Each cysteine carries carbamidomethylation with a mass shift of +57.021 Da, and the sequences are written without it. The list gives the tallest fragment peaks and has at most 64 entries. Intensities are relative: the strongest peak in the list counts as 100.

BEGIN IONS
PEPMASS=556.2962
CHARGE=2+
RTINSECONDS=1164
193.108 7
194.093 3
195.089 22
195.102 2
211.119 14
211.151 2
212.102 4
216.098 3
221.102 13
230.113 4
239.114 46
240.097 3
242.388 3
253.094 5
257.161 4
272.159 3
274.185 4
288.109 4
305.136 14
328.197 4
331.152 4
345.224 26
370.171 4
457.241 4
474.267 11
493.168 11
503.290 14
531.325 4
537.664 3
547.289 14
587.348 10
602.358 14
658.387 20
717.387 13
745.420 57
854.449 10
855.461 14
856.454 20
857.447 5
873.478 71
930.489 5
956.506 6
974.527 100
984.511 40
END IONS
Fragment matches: 974.527 [y9], 873.478 [y8], 745.420 [y7], 239.114 [b2], 345.224 [y3], 658.387 [y6], 856.454 [y8-NH3], 547.289 [prec-H2O++], 211.119 [a2], 855.461 [y8-H2O], 221.102 [b2-H2O], 474.267 [y4], 587.348 [y5], 956.506 [y9-H2O], 457.241 [y4-NH3], 328.197 [y3-NH3], 257.161 [y2-NH3], 230.113 [int. TQ], 212.102 [int. TQ-H2O], 274.185 [y2], 216.098 [int. QS], 272.159 [int. SAI]
Assignment: HTQSAIEAVR - 99%
Chemical formula: C46H78N16O16; Calculated monoisotopic mass: 1110.5782 Da; Precursor mass error: -0.3 ppm; Matched intensity: 70%; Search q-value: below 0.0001; Source protein: Carbamoyl phosphate synthase arginine-specific large chain (LMXM_16_0590, E9AQL8); Protein's organism: Leishmania mexicana; Observed mass: 1110.578 Da
Likely interfering peptide: QEHDVLGTGR (2+), giving 503.290 [y5], 602.358 [y6], 717.387 [y7], 854.449 [y8]

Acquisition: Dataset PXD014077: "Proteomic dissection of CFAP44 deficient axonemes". Sample from Leishmania mexicana MHOM/GT/2001/U1103. Sample details: strain: MHOM/GT/2001/U1103 Cas9 T7; material: flagellar skeletons (axonemes) of promastigotes; genotype: parental (Cas9 T7); extract: detergent- and salt-insoluble flagellar skeleton fraction. Peptides were produced with trypsin as the protease. Fragmentation was carried out by HCD, with Q Exactive as the instrument.